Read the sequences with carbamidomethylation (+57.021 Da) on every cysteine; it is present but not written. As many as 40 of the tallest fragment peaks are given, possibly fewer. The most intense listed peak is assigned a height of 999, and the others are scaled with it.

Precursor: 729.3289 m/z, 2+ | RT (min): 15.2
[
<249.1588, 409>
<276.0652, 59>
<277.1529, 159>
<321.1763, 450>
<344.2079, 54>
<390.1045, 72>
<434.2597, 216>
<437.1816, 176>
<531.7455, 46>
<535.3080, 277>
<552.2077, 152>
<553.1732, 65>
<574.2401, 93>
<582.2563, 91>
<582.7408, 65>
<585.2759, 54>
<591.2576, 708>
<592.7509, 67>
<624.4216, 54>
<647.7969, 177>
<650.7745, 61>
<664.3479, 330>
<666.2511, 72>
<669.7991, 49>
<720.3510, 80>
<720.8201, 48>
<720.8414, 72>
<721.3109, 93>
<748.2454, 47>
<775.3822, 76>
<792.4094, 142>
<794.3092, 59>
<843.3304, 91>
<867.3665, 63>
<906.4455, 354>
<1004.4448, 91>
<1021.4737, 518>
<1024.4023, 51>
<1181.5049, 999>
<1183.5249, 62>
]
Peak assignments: nothing assigned
Ranked matches: no confident match
Precursor neutral mass: 1456.643 Da

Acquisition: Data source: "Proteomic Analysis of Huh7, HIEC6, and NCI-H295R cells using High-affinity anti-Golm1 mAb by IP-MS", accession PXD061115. The sample material stems from Homo sapiens. Recorded for this sample: strain: HIEC-6; treatment: anti-Golm1 (GP73) antibody pull-down; extract: immunoprecipitation. Proteolytic enzyme: trypsin. Measurements were performed with Bruker Daltonics timsTOF series as the instrument.